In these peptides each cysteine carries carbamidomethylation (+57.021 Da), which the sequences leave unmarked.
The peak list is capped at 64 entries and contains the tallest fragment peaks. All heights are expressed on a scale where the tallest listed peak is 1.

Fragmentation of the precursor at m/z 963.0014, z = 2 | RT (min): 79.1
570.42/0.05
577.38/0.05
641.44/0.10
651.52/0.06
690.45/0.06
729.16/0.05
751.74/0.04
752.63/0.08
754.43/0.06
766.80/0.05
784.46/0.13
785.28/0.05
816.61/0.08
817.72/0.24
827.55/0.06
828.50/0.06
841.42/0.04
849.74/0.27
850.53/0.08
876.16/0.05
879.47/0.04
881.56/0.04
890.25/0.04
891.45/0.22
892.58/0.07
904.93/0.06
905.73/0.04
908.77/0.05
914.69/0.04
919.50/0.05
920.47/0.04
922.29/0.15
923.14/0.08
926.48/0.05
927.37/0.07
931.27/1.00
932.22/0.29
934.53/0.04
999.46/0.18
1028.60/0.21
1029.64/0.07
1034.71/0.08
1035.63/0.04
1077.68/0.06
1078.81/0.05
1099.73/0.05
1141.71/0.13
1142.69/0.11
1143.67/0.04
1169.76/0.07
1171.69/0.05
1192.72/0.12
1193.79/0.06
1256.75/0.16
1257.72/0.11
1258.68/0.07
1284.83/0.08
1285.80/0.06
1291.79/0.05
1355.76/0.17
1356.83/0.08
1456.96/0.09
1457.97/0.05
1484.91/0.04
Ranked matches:
  VQIQTVDIHHLAEM[Oxidation]FK | 99%
Chemical formula: C86H137N23O25S | Calculated monoisotopic mass: 1923.9877 Da | Cleavages seen: 11 of 15 | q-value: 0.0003 | Observed mass: 1923.988 Da
Annotated peaks:
y5	641.44
b6-H2O	651.52
y6	754.43
b7	784.46
b7 M+1	785.28
b14^2	816.61
y14^2	849.74
y7	891.45
y7 M+1	892.58
y8	1028.60
y8 M+1	1029.64
b9	1034.71
b9 M+1	1035.63
y9	1141.71
y9 M+1	1142.69
b10	1171.69
y10	1256.75
y10 M+1	1257.72
b11	1284.83
b11 M+1	1285.80
y11	1355.76
y11 M+1	1356.83
y12	1456.96
y12 M+1	1457.97
b13	1484.91

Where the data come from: Cleaved with trypsin. Run on LTQ Orbitrap Velos, fragmented with CID. MS2 resolution: low (0.5 m/z tolerance).